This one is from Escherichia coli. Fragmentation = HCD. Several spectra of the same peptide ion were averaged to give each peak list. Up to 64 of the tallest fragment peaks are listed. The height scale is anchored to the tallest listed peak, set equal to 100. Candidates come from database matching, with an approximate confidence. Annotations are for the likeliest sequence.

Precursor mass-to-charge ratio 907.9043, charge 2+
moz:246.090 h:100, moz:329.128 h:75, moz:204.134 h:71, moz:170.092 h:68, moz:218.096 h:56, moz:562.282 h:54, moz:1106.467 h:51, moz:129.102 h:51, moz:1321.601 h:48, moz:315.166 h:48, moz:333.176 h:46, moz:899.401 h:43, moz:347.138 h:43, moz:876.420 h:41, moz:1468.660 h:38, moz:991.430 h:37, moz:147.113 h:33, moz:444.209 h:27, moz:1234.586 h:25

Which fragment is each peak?
y1-18: 129.10
y1: 147.11
y2: 204.13
a2: 218.10
b2: 246.09
y3-18: 315.17
b3-18: 329.13
y3: 333.18
b3: 347.14
y4-17: 444.21
y5: 562.28
y7: 876.42
y9: 1106.47
y11: 1321.60
y12: 1468.66

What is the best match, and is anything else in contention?
NMTFSKDDWQTQEGK - 99%